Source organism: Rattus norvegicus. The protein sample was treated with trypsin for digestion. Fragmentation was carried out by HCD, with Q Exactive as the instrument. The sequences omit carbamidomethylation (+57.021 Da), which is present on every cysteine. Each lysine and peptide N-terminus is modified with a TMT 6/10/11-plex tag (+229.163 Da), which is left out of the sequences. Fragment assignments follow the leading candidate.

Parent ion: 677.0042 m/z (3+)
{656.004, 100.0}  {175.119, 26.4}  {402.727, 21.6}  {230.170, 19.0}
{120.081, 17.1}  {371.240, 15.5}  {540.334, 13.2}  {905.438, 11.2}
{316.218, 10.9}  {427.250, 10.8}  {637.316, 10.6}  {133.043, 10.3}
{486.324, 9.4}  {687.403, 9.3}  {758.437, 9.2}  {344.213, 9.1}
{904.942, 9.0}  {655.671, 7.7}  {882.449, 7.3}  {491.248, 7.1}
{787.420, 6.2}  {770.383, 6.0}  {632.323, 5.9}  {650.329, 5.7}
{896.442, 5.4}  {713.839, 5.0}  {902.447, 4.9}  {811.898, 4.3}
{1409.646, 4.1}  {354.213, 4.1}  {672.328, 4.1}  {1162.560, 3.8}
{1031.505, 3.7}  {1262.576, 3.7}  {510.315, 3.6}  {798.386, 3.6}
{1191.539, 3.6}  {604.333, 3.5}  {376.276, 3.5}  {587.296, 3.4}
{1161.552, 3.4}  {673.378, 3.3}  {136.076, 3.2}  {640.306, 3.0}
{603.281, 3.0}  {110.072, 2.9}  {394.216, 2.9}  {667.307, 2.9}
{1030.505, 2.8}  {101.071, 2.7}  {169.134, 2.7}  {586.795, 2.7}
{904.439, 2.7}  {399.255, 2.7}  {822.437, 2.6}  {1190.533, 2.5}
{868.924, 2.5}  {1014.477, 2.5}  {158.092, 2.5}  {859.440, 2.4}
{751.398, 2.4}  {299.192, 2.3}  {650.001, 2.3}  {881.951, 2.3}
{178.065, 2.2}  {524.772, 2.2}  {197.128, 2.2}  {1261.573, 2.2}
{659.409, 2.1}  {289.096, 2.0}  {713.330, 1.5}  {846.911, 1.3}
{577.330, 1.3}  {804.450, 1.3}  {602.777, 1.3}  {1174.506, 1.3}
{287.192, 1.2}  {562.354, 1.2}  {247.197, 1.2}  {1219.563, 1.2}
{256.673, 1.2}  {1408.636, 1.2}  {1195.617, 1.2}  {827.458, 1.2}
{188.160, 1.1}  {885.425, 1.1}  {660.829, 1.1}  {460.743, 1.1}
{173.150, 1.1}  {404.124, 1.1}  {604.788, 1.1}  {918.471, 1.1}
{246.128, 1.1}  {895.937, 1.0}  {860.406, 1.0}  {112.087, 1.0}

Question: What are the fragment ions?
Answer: y1 175.12; y3 371.24; y6 804.45; y6^2 402.73; b1 344.21; b2 491.25; b3 604.33; b4 751.40; b5 822.44; y1-NH3 158.09; y3-NH3 354.21; y4-NH3 510.32; y5-NH3 673.38; y6-NH3 787.42; y6-NH3^2 394.22; y7-NH3 902.45; y8-NH3 1030.51; y9-NH3 1190.53; y10-NH3 1261.57; y11-NH3 1408.64; b2-CH4SO 427.25; b3-CH4SO 540.33; b4-CH4SO 687.40; b5-CH4SO 758.44; b6-CH4SO 918.47; b8-CH4SO 1161.55; a1 316.22; precursor-CH4SO^3 655.67; int(CQD) 404.12; imm(Q) 101.07; imm(R-NH3) 112.09; imm(F) 120.08; imm(C(cam)) 133.04; imm(Y) 136.08; tag ion 230.17; b8-CH4SO isotope 1162.56; y9-NH3 isotope 1191.54

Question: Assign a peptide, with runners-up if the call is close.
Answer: NM[+15.9949]IFACQDNYRPVR
Match confidence: firm

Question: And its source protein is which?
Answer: ADP-ribosyl cyclase/cyclic ADP-ribose hydrolase 1 (Cd38, Q64244), residues 273 to 286.

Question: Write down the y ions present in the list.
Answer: y1, y3 and y6.

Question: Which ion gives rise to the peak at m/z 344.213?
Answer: mz=344.213; ion=b1; description=the first residue (N), charge 1+

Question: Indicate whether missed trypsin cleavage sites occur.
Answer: None.